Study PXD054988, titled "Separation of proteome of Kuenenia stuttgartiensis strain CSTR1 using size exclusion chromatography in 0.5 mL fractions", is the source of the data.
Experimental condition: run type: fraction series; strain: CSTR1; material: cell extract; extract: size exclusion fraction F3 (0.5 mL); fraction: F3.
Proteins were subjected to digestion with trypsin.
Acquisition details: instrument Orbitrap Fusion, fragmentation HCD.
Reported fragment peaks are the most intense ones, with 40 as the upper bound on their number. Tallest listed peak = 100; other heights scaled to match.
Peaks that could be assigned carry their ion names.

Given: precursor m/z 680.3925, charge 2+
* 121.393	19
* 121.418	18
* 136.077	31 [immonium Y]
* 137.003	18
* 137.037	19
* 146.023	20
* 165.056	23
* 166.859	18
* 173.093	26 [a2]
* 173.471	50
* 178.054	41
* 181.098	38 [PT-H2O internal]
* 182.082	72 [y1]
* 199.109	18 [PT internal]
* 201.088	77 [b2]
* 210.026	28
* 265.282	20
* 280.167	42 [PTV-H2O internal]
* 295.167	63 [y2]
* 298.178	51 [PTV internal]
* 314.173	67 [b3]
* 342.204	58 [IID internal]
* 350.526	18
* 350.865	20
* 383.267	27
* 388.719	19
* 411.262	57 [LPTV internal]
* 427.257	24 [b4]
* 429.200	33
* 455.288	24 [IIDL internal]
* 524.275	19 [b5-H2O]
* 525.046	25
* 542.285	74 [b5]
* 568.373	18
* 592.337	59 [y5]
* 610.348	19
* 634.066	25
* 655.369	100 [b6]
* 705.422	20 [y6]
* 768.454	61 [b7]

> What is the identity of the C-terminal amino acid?
Tyrosine [Y].

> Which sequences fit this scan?
AEIIDLLPTVLY 0.99

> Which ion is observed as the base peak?
You are looking at b6 at m/z 655.369, which corresponds to the first 6 residues (AEIIDL), charge 1+.

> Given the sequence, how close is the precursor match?
+0.5 ppm, based on a calculated m/z of 680.3921.

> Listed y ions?
y1, y2, y5 and y6.